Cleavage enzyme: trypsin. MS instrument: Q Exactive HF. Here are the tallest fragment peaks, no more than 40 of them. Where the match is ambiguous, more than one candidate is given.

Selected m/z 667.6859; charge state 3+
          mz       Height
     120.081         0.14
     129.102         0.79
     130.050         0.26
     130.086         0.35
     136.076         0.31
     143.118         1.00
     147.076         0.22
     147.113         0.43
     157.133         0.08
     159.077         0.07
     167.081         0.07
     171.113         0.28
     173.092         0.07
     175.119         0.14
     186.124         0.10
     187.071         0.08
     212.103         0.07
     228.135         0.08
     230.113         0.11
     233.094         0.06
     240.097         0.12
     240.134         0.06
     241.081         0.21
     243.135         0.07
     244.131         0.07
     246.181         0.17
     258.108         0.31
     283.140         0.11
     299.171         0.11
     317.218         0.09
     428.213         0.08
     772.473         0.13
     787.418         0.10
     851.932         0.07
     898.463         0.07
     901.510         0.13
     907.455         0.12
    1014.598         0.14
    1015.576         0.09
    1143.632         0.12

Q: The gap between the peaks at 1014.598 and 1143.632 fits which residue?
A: A residue mass of 129.043, that of glutamate (E), matches the observed gap of 129.034.

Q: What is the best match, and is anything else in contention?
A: AVQEMNGKEIEGREIAVK - 0.99

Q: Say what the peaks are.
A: y1 = 147.113; y2 = 246.181; y3 = 317.218; y7 = 772.473; y8 = 901.510; y9 = 1014.598; y10 = 1143.632; y14^2 = 787.418; y15^2 = 851.932; b2 = 171.113; b3 = 299.171; b4 = 428.213; y1-H2O = 129.102; y1-NH3 = 130.086; y16-NH3^2 = 907.455; a2 = 143.118; int(EG-CO) = 159.077; int(GK) = 186.124; int(EG) = 187.071; int(VQ) = 228.135; int(QE-CO) = 230.113; int(QE-H2O) = 240.097; int(EI) = 243.135; int(QE) = 258.108

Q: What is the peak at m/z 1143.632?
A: m/z 1143.632 is y10: the last 10 residues (EIEGREIAVK), charge 1+.

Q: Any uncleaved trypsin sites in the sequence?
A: Missed cleavage count: 2; located after K8 and R13.

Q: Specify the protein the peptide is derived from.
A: 28 kDa ribonucleoprotein, chloroplastic (ALT_6542, A0AAN4PS04, Aspergillus lentulus), residues 301 to 318.

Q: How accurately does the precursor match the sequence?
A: Using the theoretical m/z of 667.6860, one obtains an error of -0.1 ppm.